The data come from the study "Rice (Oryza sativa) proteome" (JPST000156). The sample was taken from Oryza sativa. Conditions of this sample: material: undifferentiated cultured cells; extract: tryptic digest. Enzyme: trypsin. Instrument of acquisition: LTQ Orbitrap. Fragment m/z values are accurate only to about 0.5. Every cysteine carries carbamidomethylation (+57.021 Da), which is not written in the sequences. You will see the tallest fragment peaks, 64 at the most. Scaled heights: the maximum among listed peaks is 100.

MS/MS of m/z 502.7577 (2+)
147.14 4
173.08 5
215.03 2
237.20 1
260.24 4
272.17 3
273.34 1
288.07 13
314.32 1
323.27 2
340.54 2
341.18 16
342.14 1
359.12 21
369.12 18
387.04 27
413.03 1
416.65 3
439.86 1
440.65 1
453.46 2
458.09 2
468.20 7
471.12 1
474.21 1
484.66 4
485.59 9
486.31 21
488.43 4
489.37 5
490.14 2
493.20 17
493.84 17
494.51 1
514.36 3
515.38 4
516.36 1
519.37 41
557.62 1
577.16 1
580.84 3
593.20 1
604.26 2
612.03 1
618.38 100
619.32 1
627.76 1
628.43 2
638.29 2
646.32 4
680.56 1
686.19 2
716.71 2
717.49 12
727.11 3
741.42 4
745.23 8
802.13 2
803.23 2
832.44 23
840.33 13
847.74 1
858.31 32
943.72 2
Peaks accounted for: 147.14 y1 +K, 519.37 y4 +CVI, 618.38 y5 +V, 717.49 y6 +V, 832.44 y7 +D, 416.65 y7++, 173.08 b2 +GD, 288.07 b3 +D, 387.04 b4 +V, 486.31 b5 +V, 646.32 b6 +C, 745.23 b7 +V, 858.31 b8 +I, 341.18 y3-H2O, 369.12 b4-H2O, 468.20 b5-H2O, 840.33 b8-H2O, 493.84 prec-H2O++, 619.32 y5 13C
Peptide call: GDDVVCVIK
Certainty: 99%
Close rivals: nothing close
Modified residues: only the fixed ones
Chemical formula: C42H73N11O15S
Error: +0.0 ppm
Share of listed intensity explained: 74%
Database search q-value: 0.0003
Order taken from the database: G1-D2